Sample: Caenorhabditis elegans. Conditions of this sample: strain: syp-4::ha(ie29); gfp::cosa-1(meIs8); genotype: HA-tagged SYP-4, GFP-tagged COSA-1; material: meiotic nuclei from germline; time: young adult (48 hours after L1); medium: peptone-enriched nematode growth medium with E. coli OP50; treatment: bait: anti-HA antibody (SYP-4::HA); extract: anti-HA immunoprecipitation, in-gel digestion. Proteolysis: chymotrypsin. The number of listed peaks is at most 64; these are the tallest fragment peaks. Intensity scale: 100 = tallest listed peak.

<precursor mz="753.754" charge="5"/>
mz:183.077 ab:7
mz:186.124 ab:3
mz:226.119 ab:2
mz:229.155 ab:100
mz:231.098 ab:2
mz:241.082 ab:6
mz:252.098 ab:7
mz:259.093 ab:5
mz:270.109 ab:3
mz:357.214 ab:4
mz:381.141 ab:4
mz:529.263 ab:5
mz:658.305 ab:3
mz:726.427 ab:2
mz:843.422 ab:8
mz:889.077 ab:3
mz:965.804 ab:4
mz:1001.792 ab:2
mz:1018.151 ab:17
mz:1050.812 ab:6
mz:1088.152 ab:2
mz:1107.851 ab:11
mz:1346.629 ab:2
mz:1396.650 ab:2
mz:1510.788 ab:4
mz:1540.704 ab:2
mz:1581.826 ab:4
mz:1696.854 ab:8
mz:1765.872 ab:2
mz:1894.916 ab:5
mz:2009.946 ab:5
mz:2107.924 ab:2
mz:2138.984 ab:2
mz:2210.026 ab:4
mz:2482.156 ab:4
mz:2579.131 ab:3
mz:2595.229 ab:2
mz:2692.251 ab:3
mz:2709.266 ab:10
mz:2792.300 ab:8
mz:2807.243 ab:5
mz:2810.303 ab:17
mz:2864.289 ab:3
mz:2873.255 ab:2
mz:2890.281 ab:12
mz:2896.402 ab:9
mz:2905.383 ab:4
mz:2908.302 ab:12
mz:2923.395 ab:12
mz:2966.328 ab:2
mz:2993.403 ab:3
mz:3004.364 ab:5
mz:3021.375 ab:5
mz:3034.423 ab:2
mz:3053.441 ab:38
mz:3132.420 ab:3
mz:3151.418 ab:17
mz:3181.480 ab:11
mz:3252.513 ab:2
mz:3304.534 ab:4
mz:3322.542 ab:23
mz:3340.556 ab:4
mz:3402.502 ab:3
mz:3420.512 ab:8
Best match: KDIGDEGKPKKAGGEADS[+79.9663]EDEADRIDTIEEASVPL (98%)
Mods: phosphorylation on S18; Molecular formula: C153H251N42O66P; Theoretical neutral mass: 3763.7313 Da; Explained intensity: 59%; Taxon: Caenorhabditis elegans; Measured neutral mass: 3763.734 Da; Order not shown by the fragments: K1-I3, G4-D5, G7-K8, P9-E15, S18-D20, E21-R24, I25-D26, E30-V33, P34-L35
Peak identities: 229.16: y2 | 2810.30: b27-H3PO4 | 2908.30: b27 | 2890.28: b27-H2O | 2923.40: b28-H3PO4 | 3181.48: b30-H3PO4 | 2709.27: b26-H3PO4 | 3420.51: b32-NH3 | 1696.85: b17 | 843.42: b8 | 1050.81: b29+++ | 241.08: int EE-H2O | 529.26: b5 | 3021.38: b28 | 259.09: int EE | 3004.36: b28-NH3 | 2009.95: b20-H3PO4 | 1894.92: b19-H3PO4 | 2807.24: b26 | 2210.03: b22-H3PO4 | 1510.79: b15 | 357.21: b3 | 1581.83: b16 | 186.12: int GK | 3132.42: b29-H2O | 658.31: b6 | 2579.13: b24 | 2107.92: b20 | 3252.51: b31-H3PO4 | 226.12: b2-H2O | 1765.87: b18-H3PO4 | 231.10: int EE-CO | 2138.98: b21-H3PO4